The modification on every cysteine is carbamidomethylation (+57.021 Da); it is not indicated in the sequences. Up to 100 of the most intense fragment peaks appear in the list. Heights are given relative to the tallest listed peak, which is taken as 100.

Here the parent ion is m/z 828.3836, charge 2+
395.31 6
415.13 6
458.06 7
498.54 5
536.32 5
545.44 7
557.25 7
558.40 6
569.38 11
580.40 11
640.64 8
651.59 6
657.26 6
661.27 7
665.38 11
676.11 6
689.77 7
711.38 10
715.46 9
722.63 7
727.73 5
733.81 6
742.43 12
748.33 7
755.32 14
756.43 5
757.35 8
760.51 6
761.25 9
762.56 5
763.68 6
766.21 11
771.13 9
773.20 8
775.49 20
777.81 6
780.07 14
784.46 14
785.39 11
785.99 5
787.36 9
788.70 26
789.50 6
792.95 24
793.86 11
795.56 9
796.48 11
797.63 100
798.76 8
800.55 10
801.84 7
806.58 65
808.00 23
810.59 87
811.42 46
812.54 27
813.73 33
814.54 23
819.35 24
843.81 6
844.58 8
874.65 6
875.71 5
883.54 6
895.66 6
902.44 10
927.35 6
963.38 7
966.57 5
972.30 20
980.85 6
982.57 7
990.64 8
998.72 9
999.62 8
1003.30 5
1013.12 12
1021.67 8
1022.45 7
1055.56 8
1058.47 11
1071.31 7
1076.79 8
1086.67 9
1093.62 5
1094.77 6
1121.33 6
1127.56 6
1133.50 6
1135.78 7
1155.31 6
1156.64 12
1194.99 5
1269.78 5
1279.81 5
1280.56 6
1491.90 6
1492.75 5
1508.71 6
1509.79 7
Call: (carb)-VDEITNETMGQFTK (prob. 0.35) / other (prob. 0.65)
Ion assignments: 395.31: y(3), 580.40: y(5), 711.38: y(6), 715.46: b(6), 819.35: p-18^2, 844.58: b(7), 927.35: b(8)-18, 1055.56: y(9), 1058.47: b(9)-18, 1133.50: b(10), 1156.64: y(10), 1269.78: y(11), 1509.79: b(13)

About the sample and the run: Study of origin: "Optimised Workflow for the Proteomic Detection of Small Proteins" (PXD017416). The sample is from Bacillus subtilis subsp. subtilis str. 168. The sample was digested using trypsin. Note that fragmentation was by CID. Fragment masses are of low resolution, good to about 0.5 m/z.